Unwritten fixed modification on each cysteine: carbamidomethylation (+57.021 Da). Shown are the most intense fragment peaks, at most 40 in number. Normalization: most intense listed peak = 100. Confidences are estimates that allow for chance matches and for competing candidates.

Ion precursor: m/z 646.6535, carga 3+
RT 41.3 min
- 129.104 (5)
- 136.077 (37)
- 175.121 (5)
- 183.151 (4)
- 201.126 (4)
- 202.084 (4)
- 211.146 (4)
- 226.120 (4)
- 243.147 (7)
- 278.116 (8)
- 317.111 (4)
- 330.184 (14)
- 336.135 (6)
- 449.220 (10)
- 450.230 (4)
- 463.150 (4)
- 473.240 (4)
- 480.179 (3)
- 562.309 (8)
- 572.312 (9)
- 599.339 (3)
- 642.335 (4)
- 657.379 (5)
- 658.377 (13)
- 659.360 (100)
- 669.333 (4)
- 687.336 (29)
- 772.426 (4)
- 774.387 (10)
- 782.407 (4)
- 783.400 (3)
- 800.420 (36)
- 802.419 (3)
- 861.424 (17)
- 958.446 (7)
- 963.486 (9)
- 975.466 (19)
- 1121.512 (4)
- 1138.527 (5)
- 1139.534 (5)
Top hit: NKTEVDIYN(deam)SDPLICR (prob. 0.95)
Modified residues: deamidation on N9
Elemental formula: C82H132N22O30S
Intensity explained: 50%
Species: Homo sapiens
Interpreted peaks: imm Y = 136.08, y1 = 175.12, int PL-CO = 183.15, int PL = 211.15, b2-NH3 = 226.12, b2 = 243.15, b4 = 473.24, b5 = 572.31, y5 = 658.38, b6-H2O = 669.33, b6 = 687.34, a7 = 772.43, b7-H2O = 782.41, b7-NH3 = 783.40, b7 = 800.42, y8-NH3 = 958.45, b8 = 963.49, y8 = 975.47, y9-NH3 = 1121.51, y9 = 1138.53, y9 M+1 = 1139.53

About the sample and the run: Taxonomy: Homo sapiens. Proteolytic enzyme: trypsin. Ions fragmented via HCD.